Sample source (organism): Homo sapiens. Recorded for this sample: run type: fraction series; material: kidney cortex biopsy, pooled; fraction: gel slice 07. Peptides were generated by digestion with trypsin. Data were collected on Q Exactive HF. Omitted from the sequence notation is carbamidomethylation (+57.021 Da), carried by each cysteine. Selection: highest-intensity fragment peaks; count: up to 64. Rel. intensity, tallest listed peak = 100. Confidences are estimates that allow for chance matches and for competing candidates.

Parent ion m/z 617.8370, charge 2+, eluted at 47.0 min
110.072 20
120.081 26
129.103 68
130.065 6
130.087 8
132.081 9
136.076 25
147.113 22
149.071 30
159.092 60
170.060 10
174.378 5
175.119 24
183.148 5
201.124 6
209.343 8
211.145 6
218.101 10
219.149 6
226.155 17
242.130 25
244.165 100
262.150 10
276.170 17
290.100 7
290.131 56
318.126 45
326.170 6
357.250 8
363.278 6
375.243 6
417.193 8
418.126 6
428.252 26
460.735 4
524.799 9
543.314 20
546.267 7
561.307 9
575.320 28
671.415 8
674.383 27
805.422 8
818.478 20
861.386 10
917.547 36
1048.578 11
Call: WMVFKGEIPK
Reliability: almost certain, 99%
Monoisotopic mass: 1233.6580 Da | Precursor error: +1.2 ppm | Intensity explained: 66% | Bond coverage: 8 of 9 | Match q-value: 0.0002 | Protein: Angiotensin-converting enzyme 2 (ACE2, Q9BYF1) | Location: 461-470 | Precursor neutral mass: 1233.659 Da | Order not fixed by the main ion series: G6-E7
Ions assigned:
y1	147.113
y2	244.165
y3	357.250
y5	543.314
y6	671.415
y7	818.478
y8	917.547
y9	1048.578
y9²⁺	524.799
b2	318.126
b3	417.193
y1-H2O	129.103
y1-NH3	130.087
y2-H2O	226.155
b7-NH3	861.386
a2	290.131
internal IP-CO	183.148
internal IP	211.145
internal FK	276.170
internal VFK	375.243
internal KGEI	428.252
immonium F	120.081
immonium W	159.092